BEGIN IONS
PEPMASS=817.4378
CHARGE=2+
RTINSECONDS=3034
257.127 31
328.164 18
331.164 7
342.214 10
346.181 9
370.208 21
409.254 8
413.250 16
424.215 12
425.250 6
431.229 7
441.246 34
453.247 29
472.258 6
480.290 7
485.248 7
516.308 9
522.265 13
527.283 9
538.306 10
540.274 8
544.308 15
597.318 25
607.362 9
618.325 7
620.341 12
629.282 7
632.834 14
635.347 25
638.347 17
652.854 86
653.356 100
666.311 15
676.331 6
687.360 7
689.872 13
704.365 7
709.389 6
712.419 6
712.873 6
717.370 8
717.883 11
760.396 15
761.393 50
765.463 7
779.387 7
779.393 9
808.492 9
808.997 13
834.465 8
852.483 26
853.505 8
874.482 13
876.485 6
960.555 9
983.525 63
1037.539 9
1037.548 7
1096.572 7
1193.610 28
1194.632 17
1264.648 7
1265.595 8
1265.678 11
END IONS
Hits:
1. ANAIAPGFIITDMTAK (90%)
Elemental formula: C73H120N18O22S; Calculated mass: 1632.8545 Da; Mass error: +4.0 ppm; Matched intensity: 31%; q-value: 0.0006; Protein match: 3-oxoacyl-[acyl-carrier-protein] reductase (fabG, A0A076IUR5); Protein positions: 181-196; Taxon: Phocaeicola dorei; Observed mass: 1632.861 Da; Order not fixed by the main ion series: A1-A3, G7-I9, T11-K16
What each peak is: 257.127 b3 | 342.214 a4 | 370.208 b4 | 413.250 a5 | 424.215 b5-NH3 | 441.246 b5 | 538.306 b6 | 540.274 y10-NH3++ | 597.318 y11++ | 632.834 y12++ | 666.311 y6 | 761.393 y7-H2O | 779.393 y7 | 874.482 y8-H2O | 1096.572 y10 | 1193.610 y11 | 1264.648 y12

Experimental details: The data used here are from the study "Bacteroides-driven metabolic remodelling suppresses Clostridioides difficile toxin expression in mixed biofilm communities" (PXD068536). Sample from Phocaeicola dorei CL02T00C15. Conditions of this sample: strain: CL02T00C15; medium: SAB+ broth. Digestion of the proteins employed trypsin. Measured on timsTOF Pro.